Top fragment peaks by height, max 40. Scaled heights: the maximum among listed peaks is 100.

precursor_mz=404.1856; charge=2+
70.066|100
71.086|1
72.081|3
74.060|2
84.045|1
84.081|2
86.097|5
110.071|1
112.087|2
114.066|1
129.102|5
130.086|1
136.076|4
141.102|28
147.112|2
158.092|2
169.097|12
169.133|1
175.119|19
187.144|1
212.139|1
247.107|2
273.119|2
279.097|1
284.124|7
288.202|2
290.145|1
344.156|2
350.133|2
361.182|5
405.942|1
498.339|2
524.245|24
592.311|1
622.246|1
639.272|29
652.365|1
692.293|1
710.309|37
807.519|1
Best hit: PADYADR
Est. probability: 0.99
Next best: -
Molecular formula: C34H50N10O13
Precursor mass error: +0.9 ppm
Intensity explained: 88%
Bonds covered: 6 of 6
From protein: Uncharacterized protein (NVIE_016740, A0A060HS03)
Species: Nitrososphaera viennensis
Peak identities: 175.119 y1 | 290.145 y2 | 361.182 y3 | 524.245 y4 | 639.272 y5 | 710.309 y6 | 169.097 b2 | 284.124 b3 | 158.092 y1-NH3 | 273.119 y2-NH3 | 344.156 y3-NH3 | 622.246 y5-NH3 | 692.293 y6-H2O | 141.102 a2 | 279.097 internal-DY | 350.133 internal-ADY | 70.066 immonium P | 112.087 immonium R-NH3 | 136.076 immonium Y

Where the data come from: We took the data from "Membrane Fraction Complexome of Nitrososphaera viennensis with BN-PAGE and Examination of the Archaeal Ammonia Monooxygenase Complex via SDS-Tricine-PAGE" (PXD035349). Material from Nitrososphaera viennensis EN76 was analysed. Recorded for this sample: strain: EN76; material: membrane fraction; medium: freshwater medium with ammonium chloride and pyruvate; setting: continuous bioreactor culture; extract: n-dodecyl-beta-D-maltoside solubilised membrane proteins, gel bands. Protein cleavage by trypsin. Acquisition was done on Q Exactive HF. Peaks come from MaxQuant's processed lists, in which most multiply charged fragments are given as 1+.